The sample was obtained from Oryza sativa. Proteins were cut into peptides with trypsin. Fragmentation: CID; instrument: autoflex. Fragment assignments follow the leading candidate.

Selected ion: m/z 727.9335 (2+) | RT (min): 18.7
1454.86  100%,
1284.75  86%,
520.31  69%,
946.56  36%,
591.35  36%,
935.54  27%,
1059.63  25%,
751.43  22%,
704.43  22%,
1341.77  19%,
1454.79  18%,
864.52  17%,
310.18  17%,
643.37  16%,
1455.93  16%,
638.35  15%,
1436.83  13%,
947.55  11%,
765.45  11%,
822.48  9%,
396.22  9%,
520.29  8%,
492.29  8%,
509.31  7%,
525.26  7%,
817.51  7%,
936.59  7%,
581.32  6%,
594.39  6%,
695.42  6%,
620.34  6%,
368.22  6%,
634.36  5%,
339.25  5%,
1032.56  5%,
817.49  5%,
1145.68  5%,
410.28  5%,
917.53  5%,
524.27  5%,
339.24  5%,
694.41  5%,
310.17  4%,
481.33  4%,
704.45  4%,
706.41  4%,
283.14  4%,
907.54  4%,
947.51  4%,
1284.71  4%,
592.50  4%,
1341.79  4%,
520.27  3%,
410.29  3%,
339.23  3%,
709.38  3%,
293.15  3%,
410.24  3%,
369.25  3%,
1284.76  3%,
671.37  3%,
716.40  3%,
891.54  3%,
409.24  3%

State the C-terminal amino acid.
It is tyrosine (Y).

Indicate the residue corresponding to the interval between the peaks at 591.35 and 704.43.
A gap of 113.08 fits leucine or isoleucine (L/I), residue mass 113.08.

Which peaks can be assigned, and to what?
y2 310.18 | y4 520.31 | y5 591.35 | y6 704.43 | y7 817.51 | y8 946.56 | y9 1059.63 | y11 1284.76 | y12 1341.77 | b4 396.22 | b5 509.31 | b6 638.35 | b7 751.43 | b8 864.52 | b9 935.54 | b11 1145.68 | y2-NH3 293.15 | y11-NH3^2 634.36 | b6-H2O 620.34 | b9-H2O 917.53 | precursor 1454.86 | int. PIK 339.24 | int. APIK 410.28 | int. PQLEI 581.32 | int. PQLEIL 694.41

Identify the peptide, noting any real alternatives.
1) LGPQLEILAPIKY: very strong

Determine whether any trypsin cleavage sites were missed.
1, C-terminal to K12.

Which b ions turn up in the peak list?
b4, b5, b6, b7, b8, b9 and b11.

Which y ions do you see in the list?
y2, y4, y5, y6, y7, y8, y9, y11 and y12.